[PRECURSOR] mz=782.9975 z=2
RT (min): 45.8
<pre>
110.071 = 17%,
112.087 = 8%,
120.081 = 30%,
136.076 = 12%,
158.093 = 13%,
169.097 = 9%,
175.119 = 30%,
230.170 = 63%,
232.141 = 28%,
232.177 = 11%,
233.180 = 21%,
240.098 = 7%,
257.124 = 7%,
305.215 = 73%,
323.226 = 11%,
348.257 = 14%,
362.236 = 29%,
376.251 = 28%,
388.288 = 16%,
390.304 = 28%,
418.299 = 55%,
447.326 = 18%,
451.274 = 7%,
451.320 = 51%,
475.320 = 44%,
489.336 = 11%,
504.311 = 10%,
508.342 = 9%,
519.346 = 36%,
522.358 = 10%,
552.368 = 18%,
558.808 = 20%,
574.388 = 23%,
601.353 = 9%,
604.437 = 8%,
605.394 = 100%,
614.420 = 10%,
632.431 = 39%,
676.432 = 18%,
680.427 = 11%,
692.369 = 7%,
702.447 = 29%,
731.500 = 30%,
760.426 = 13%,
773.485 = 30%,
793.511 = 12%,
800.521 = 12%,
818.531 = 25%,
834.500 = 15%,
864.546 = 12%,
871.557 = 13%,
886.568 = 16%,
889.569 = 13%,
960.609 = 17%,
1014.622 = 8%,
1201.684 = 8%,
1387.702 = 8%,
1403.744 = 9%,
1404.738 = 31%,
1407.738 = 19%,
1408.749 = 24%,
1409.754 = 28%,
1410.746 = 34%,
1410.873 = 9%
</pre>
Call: (tmtpro)-ITLVSAAPGK(tmtpro)
Est. probability: 99%
Modified residues: a TMTpro tag on the N-terminus and a TMTpro tag on K10
Formula: C59[13C]14H127N13[15N]4O19
Calculated mass: 1563.9845 Da
Error: -2.6 ppm
Intensity explained: 40%
Backbone bonds with an ion: 9 of 9
Protein match: Acyl-coenzyme A thioesterase 13 (ACOT13, Q9NPJ3)
Stretches of unproven order: none
Fragment assignments:
<pre>
110.071 = 17% [?],
112.087 = 8% [?],
120.081 = 30% [?],
136.076 = 12% [?],
158.093 = 13% [?],
169.097 = 9% [?],
175.119 = 30% [?],
230.170 = 63% [?],
232.141 = 28% [?],
232.177 = 11% [?],
233.180 = 21% [?],
240.098 = 7% [?],
257.124 = 7% [?],
305.215 = 73% [tag ion],
323.226 = 11% [?],
348.257 = 14% [?],
362.236 = 29% [?],
376.251 = 28% [?],
388.288 = 16% [?],
390.304 = 28% [a1],
418.299 = 55% [b1],
447.326 = 18% [?],
451.274 = 7% [?],
451.320 = 51% [y1],
475.320 = 44% [?],
489.336 = 11% [?],
504.311 = 10% [?],
508.342 = 9% [y2],
519.346 = 36% [b2],
522.358 = 10% [?],
552.368 = 18% [?],
558.808 = 20% [?],
574.388 = 23% [?],
601.353 = 9% [?],
604.437 = 8% [a3],
605.394 = 100% [y3],
614.420 = 10% [b3-H2O],
632.431 = 39% [b3],
676.432 = 18% [y4],
680.427 = 11% [?],
692.369 = 7% [?],
702.447 = 29% [?],
731.500 = 30% [b4],
760.426 = 13% [?],
773.485 = 30% [?],
793.511 = 12% [?],
800.521 = 12% [b5-H2O],
818.531 = 25% [b5],
834.500 = 15% [y6],
864.546 = 12% [?],
871.557 = 13% [b6-H2O],
886.568 = 16% [?],
889.569 = 13% [b6],
960.609 = 17% [b7],
1014.622 = 8% [?],
1201.684 = 8% [?],
1387.702 = 8% [?],
1403.744 = 9% [?],
1404.738 = 31% [?],
1407.738 = 19% [?],
1408.749 = 24% [?],
1409.754 = 28% [?],
1410.746 = 34% [?],
1410.873 = 9% [?]
</pre>

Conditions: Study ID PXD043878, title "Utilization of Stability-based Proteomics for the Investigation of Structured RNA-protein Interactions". The biological material was derived from Homo sapiens. Experimental condition: strain: LNCaP; material: nuclear lysate. The digesting enzyme was trypsin. MS2 spectra: HCD, acquired on Orbitrap Exploris 480.